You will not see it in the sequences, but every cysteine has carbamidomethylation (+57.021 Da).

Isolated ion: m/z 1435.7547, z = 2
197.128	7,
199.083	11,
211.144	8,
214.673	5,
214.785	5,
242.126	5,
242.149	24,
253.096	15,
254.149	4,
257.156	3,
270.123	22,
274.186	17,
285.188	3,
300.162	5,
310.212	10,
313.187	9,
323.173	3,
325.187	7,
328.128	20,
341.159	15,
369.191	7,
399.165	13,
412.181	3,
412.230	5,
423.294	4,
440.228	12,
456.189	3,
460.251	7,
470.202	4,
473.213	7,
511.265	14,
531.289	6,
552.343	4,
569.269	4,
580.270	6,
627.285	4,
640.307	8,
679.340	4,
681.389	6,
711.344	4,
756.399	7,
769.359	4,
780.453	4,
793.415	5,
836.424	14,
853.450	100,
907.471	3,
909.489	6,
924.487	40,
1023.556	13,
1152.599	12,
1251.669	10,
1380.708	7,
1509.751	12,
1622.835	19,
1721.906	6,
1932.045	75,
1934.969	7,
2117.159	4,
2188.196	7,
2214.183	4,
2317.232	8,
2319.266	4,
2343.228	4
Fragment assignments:
| m/z | ion |
|---|---|
| 242.15 | b3+ |
| 274.19 | y2+ |
| 313.19 | b4+ |
| 323.17 | PPQ internal |
| 460.25 | y4+ |
| 531.29 | y5+ |
| 580.27 | PPQAGE internal |
| 756.40 | y7+ |
| 836.42 | y8-NH3+ |
| 853.45 | y8+ |
| 924.49 | y9+ |
| 1023.56 | y10+ |
Putative peptide: AAVAWEPNKPLTVQDVQVAPPQAGEVR, probability 0.90
Modified residues: none; Calculated monoisotopic mass: 2869.5086 Da; Precursor mass error: -4.8 ppm; Observed mass: 2869.495 Da

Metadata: Protein cleavage by trypsin. Precursor fragmentation: HCD.